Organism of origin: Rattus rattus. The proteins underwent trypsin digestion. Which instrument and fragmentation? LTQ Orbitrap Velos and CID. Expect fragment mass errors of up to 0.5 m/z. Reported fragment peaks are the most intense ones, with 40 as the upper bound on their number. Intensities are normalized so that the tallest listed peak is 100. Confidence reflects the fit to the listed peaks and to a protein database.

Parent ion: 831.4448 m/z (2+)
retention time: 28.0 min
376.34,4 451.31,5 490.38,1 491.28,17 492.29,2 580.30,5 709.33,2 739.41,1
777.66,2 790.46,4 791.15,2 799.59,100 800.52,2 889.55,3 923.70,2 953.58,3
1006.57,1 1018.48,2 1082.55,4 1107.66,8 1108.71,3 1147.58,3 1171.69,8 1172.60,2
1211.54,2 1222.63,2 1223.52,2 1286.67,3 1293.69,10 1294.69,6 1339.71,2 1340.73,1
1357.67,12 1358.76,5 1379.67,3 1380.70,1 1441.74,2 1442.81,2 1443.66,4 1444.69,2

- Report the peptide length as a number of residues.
  Its length is 9 residues.

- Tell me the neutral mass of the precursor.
  Neutral mass: 1660.875 Da; formula: (m/z − 1.00728) × 2.

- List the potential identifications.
  (+304.21)-ADTM(+15.99)TLEEK(+304.21) (0.99)

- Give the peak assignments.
  - 451.31: y1
- 580.30: y2
- 709.33: y3
- 1171.69: y7
- 1286.67: y8
- 376.34: b1
- 491.28: b2
- 739.41: b4
- 953.58: b6
- 1082.55: b7
- 1211.54: b8
- 492.29: b2 13C
- 1172.60: y7 13C

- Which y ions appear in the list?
  y1, y2, y3, y7 and y8.

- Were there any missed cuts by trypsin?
  No.